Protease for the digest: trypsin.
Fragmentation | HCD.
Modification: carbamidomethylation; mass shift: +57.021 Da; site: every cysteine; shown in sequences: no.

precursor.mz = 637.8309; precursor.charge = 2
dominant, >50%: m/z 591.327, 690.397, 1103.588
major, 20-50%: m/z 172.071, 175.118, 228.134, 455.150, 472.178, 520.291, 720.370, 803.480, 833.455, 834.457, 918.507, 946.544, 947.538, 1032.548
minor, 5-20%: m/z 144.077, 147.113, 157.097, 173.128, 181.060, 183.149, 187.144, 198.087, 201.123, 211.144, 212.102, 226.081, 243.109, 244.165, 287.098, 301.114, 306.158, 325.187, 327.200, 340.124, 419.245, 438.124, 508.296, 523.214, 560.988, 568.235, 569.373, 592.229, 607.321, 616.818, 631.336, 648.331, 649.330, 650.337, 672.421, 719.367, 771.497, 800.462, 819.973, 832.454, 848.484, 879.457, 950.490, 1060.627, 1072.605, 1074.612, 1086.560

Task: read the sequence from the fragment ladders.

A neutral mass of 1273.647 Da follows from the precursor at m/z 637.8309 with charge 2+.

y ions: C-terminus first, starting mass water plus a proton (19.018):
y1 175.118: +156.100 = R
y2 306.158: +131.040 = M
y3 419.245: +113.087 = L/I
y4 520.291: +101.046 = T
y5 591.327: +71.036 = A
y6 690.397: +99.070 = V
y7 803.480: +113.083 = L/I
y8 918.507: +115.027 = D
y9 1032.548: +114.041 = N
y10 1103.588: +71.040 = A
From the final y ion to the full peptide (MH+): 171.07 = a gap that fits G + N (order open)

b series from the N-terminal end, starting value H+ (1.007):
b? 172.071: +171.064 = a gap that fits G + N (order open)
b? 243.109: +71.038 = A
b? 472.178: +229.069 = a gap that fits D + N (order open)

Result: [171.064]ANDLVATLMR, incomplete where a mass is shown. Leu and Ile weigh the same, so both are written L.

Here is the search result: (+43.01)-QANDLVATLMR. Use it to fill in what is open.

The gap of 171.064 is (+43.01)-Q, calculated 171.064.
The whole peptide comes to 1273.645 Da, against 1273.647 measured.

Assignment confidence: secure
Identified fragments: y1 175.12; y2 306.16; y3 419.25; y4 520.29; y5 591.33; y6 690.40; y7 803.48; y8 918.51; y9 1032.55; y10 1103.59; b1 172.07; b2 243.11; b4 472.18; y10-NH3 1086.56; b2-NH3 226.08; b3-NH3 340.12; b4-NH3 455.15; b5-NH3 568.24; a1 144.08; int(AND) 301.11